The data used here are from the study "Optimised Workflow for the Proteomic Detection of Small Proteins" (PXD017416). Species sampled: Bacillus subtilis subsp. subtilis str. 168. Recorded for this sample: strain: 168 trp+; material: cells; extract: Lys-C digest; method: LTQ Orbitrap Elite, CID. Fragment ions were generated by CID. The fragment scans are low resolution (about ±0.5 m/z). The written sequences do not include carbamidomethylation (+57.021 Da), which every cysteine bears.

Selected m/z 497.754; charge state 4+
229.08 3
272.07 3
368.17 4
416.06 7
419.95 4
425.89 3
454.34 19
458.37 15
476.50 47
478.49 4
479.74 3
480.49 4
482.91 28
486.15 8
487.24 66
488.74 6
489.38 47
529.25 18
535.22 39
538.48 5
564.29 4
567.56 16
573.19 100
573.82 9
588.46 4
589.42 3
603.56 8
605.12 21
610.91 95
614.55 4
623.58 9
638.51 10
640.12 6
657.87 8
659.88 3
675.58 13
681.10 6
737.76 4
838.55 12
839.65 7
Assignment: [Carbamyl]-DLNEIDGIGHRVVHGGEK - 25%
What each peak is:
229.08 3 ?
272.07 3 b2
368.17 4 b3-18
416.06 7 ?
419.95 4 ?
425.89 3 ?
454.34 19 y13(3+)
458.37 15 ?
476.50 47 ?
478.49 4 ?
479.74 3 ?
480.49 4 ?
482.91 28 ?
486.15 8 b9(2+) or y14-18(3+)
487.24 66 ?
488.74 6 ?
489.38 47 ?
529.25 18 y10-18(2+) or y15-18(3+)
535.22 39 y15(3+)
538.48 5 y10(2+)
564.29 4 ?
567.56 16 ?
573.19 100 y16(3+)
573.82 9 ?
588.46 4 ?
589.42 3 ?
603.56 8 ?
605.12 21 ?
610.91 95 y17(3+)
614.55 4 ?
623.58 9 y12(2+) or b11-18(2+)
638.51 10 ?
640.12 6 ?
657.87 8 ?
659.88 3 ?
675.58 13 ?
681.10 6 y13(2+)
737.76 4 ?
838.55 12 ?
839.65 7 ?